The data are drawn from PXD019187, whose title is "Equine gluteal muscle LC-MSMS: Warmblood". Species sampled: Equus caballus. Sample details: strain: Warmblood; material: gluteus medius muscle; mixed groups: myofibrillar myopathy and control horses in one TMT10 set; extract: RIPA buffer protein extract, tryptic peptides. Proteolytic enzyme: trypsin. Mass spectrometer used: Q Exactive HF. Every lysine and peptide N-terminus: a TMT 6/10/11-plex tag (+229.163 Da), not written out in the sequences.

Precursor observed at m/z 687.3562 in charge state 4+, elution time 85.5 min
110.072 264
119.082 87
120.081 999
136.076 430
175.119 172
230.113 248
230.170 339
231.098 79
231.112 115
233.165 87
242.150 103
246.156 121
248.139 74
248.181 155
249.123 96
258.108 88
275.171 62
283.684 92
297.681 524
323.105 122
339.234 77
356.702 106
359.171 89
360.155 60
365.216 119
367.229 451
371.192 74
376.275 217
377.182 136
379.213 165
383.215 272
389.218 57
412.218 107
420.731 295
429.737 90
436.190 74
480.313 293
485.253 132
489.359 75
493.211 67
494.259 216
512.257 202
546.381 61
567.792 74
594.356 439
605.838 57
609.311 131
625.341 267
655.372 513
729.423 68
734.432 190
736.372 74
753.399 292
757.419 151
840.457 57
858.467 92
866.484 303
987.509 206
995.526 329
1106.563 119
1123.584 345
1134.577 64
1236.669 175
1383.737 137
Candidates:
#1 HLNYTEFTQFLQELQLEHAR - firm, 99%
Monoisotopic mass: 2745.4078 Da | Error: -4.4 ppm | Matched intensity: 80% | Bonds covered: 18 of 19 | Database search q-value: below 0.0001 | Organism: Equus caballus | Precursor neutral mass: 2745.396 Da | Order taken from the database: T8-Q9
What each peak is: 175.119 [y1]; 246.156 [y2]; 383.215 [y3]; 512.257 [y4]; 625.341 [y5]; 753.399 [y6]; 866.484 [y7]; 995.526 [y8]; 1123.584 [y9]; 1236.669 [y10]; 1383.737 [y11]; 367.229 [b1]; 480.313 [b2]; 594.356 [b3]; 297.681 [b3^2]; 757.419 [b4]; 379.213 [b4^2]; 858.467 [b5]; 429.737 [b5^2]; 987.509 [b6]; 494.259 [b6^2]; 1134.577 [b7]; 567.792 [b7^2]; 736.372 [y6-NH3]; 1106.563 [y9-NH3]; 840.457 [b5-H2O]; 420.731 [b5-H2O^2]; 485.253 [b6-H2O^2]; 609.311 [b8-H2O^2]; 339.234 [a1]; 729.423 [a4]; 230.113 [int(TQ)]; 231.098 [int(TE)]; 231.112 [int(FT-H2O)]; 242.150 [int(LQ)]; 249.123 [int(FT)]; 258.108 [int(QE)]; 359.171 [int(FTQ-H2O)]; 371.192 [int(LQE)]; 377.182 [int(FTQ)]; 389.218 [int(QFL)]; 110.072 [imm(H)]; 120.081 [imm(F)]; 136.076 [imm(Y)]; 230.170 [tag ion]